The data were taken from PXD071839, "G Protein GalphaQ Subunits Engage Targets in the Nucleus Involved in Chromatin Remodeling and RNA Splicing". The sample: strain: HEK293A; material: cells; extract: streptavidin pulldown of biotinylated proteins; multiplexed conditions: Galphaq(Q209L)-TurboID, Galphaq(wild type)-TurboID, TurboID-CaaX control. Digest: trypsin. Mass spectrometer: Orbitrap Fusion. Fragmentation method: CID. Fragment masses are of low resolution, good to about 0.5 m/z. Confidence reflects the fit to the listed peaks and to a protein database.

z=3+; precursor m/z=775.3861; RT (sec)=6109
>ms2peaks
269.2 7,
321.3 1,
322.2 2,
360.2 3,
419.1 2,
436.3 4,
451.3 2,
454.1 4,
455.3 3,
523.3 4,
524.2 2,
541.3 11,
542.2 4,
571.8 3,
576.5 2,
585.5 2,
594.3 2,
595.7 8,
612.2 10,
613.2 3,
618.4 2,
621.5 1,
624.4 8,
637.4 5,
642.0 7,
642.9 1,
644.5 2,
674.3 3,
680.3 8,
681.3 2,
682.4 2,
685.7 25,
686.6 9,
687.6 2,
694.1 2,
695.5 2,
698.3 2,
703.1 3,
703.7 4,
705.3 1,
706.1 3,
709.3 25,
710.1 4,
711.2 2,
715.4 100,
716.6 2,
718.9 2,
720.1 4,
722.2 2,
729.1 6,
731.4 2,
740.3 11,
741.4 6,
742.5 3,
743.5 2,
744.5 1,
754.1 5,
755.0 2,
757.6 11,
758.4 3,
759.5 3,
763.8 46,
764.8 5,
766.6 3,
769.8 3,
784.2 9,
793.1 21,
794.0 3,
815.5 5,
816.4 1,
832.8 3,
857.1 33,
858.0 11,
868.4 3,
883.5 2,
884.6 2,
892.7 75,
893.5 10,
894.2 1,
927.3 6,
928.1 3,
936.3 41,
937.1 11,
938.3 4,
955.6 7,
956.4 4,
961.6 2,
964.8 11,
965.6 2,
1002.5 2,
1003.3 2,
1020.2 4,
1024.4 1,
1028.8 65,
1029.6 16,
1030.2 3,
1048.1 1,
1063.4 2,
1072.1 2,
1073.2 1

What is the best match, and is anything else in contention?
[TMTpro]-LLEGEDAHLSSQQASGQSY
Est. probability: 99%
Lower-ranked matches: none in contention

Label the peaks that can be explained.
m/z 892.7: b14++
m/z 1028.8: b17++
m/z 936.3: b15++
m/z 857.1: b13++
m/z 685.7: b10++
m/z 793.1: b12++
m/z 740.3: y7
m/z 541.3: y5
m/z 964.8: b16++
m/z 612.2: y6
m/z 784.2: b12-H2O++
m/z 269.2: y2
m/z 642.0: b9++
m/z 741.4: y7 M+1
m/z 729.1: b11++
m/z 542.2: y5 M+1
m/z 436.3: y4-H2O
m/z 454.1: y4
m/z 613.2: y6 M+1
m/z 868.4: y8
m/z 1072.1: b18++
m/z 961.6: b6

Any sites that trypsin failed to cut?
The peptide contains none.

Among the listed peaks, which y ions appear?
y2, y4, y5, y6, y7 and y8.